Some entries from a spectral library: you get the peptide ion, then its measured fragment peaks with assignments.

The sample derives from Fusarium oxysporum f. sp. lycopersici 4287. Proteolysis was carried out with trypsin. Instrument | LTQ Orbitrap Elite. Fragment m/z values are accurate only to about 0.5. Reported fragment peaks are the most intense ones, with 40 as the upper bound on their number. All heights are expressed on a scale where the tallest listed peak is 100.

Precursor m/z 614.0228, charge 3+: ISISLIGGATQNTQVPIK
927.63 (13) [y(8)]
799.54 (27) [y(7)]
782.45 (14)
721.41 (13)
686.91 (15)
584.28 (13) [y(5)]
568.71 (11)
538.92 (12)
527.15 (14)
514.31 (13) [b(5)]
511.42 (11)
496.30 (16) [b(5)-H2O]
478.26 (16)
456.46 (13)
455.27 (14)
447.70 (14)
384.30 (15)
383.24 (38) [b(4)-H2O]
382.29 (16)
365.20 (19)
358.27 (34) [y(3) M+1]
357.28 (100) [y(3)]
356.32 (17)
355.17 (16)
296.20 (23) [b(3)-H2O]
270.14 (22)
246.22 (22)
230.13 (22)
211.10 (12)
201.12 (43) [b(2)]
199.19 (15)
197.13 (14)
183.05 (29) [b(2)-H2O]
177.17 (22)
173.05 (36) [a(2)]
169.13 (34)
147.11 (37) [y(1)]
136.12 (11)
130.11 (21)
129.12 (23) [y(1)-H2O]
Estimated confidence: confident

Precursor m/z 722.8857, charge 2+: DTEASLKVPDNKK
1099.79 (14) [y(10)]
1028.72 (28) [y(9)]
941.78 (16) [y(8) or b(9)]
844.64 (27) [b(8)]
828.67 (31) [y(7)]
714.11 (16) [precursor-H2O++]
700.49 (38) [y(6)]
682.65 (20)
665.54 (20) [y(12)++]
659.84 (27)
622.37 (78)
613.65 (62)
602.40 (24) [y(5) M+1]
601.38 (100) [y(5)]
600.62 (47)
587.57 (53)
584.14 (23)
550.42 (27) [y(10)++]
537.38 (19)
535.34 (18)
504.32 (24) [y(4) or b(5)]
486.24 (31) [b(5)-H2O]
473.55 (13)
455.21 (44)
428.40 (12)
420.46 (11)
417.15 (14) [b(4)]
399.04 (15) [b(4)-H2O]
389.27 (32) [y(3)]
372.32 (15) [y(3)-NH3]
346.08 (27) [b(3)]
328.12 (45) [b(3)-H2O]
275.27 (19) [y(2)]
243.16 (13)
217.09 (22) [b(2)]
199.03 (35) [b(2)-H2O]
173.03 (14)
147.04 (21) [y(1)]
130.19 (17)
129.12 (60) [y(1)-H2O]
Estimated confidence: confident

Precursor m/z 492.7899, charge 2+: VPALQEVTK
886.68 (5) [y(8) M+1]
885.67 (19) [y(8)]
789.57 (19) [y(7) M+1]
788.55 (72) [y(7)]
718.51 (11) [y(6) M+1]
717.58 (49) [y(6)]
638.45 (10) [b(6)]
604.35 (22) [y(5)]
587.32 (8) [y(5)-NH3]
586.42 (4) [y(5)-H2O]
541.41 (6)
539.33 (20)
513.47 (5)
476.37 (16) [y(4)]
470.12 (8)
458.26 (9) [y(4)-H2O]
443.38 (100) [y(8)++]
442.27 (16)
410.28 (13)
382.09 (4)
380.91 (6)
375.86 (19)
371.17 (11)
357.30 (10)
347.24 (15) [y(3)]
313.23 (6)
282.11 (16)
268.10 (6) [b(3)]
258.10 (8)
248.24 (22) [y(2)]
242.16 (7)
230.22 (8) [y(2)-H2O]
197.18 (14) [b(2)]
185.15 (5)
169.04 (62) [a(2)]
157.15 (4)
147.08 (18) [y(1)]
141.15 (33)
130.12 (9)
129.08 (13)
Estimated confidence: confident

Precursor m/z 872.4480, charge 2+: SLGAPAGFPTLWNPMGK
1415.87 (10) [y(13)]
1318.77 (8) [y(12)]
1247.75 (14) [y(11)]
1190.70 (8) [y(10)]
1044.61 (29) [y(9) M+1]
1043.64 (78) [y(9)]
1026.62 (6) [y(9)-NH3]
984.63 (9) [a(11)]
845.64 (8) [y(7)]
732.41 (21) [y(6)]
708.45 (10) [y(13)++]
684.42 (6) [b(8)-NH3]
666.38 (6)
612.39 (17)
595.31 (10)
546.32 (30) [y(5)]
529.31 (7) [y(5)-NH3]
501.35 (7)
498.34 (9)
470.33 (7)
432.29 (55) [y(4)]
414.27 (6) [y(4)-H2O]
408.21 (7) [b(5)-H2O]
373.22 (20)
345.23 (49)
329.20 (11) [b(4)]
312.23 (7) [b(4)-NH3]
311.18 (6) [b(4)-H2O]
301.18 (16) [a(4)]
294.18 (8)
284.20 (7)
258.18 (100) [b(3)]
243.19 (7)
227.21 (9)
226.15 (40)
204.20 (15) [y(2)]
201.09 (41) [b(2)]
173.11 (36) [a(2)]
169.12 (20)
141.19 (15)
Estimated confidence: confident